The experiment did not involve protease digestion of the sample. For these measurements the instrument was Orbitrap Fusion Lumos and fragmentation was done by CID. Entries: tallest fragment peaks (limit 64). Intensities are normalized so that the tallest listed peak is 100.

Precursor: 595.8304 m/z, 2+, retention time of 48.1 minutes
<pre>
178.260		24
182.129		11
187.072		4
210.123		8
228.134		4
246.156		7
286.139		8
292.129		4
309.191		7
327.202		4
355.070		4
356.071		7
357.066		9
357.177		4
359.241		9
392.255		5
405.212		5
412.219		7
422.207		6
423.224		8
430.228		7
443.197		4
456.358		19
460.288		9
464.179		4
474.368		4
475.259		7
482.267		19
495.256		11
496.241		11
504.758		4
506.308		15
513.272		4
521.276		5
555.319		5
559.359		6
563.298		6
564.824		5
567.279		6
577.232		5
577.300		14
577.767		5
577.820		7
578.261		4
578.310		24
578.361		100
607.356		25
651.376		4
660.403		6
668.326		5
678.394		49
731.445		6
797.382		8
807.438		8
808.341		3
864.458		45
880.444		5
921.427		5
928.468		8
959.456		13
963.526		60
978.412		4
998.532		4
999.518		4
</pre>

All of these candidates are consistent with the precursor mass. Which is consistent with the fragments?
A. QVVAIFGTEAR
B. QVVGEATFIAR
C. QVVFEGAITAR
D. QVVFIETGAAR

The answer is B, QVVGEATFIAR. Matched b and y ions by option: 6 for A, 12 for B, 7 for C and 7 for D.

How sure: very high
Annotated peaks:
* 187.072 = GE internal
* 210.123 = b(2)-H2O
* 228.134 = b(2)
* 246.156 = y(2)
* 286.139 = VGE internal
* 309.191 = b(3)-H2O
* 327.202 = b(3)
* 357.177 = VGEA internal
* 359.241 = y(3)
* 482.267 = y(9)^2+
* 495.256 = b(5)-H2O
* 496.241 = b(5)-NH3
* 506.308 = y(4)
* 513.272 = b(5)
* 567.279 = b(6)-NH3
* 607.356 = y(5)
* 668.326 = b(7)-NH3
* 678.394 = y(6)
* 807.438 = y(7)
* 864.458 = y(8)
* 963.526 = y(9)
* 998.532 = b(10)-H2O
* 999.518 = b(10)-NH3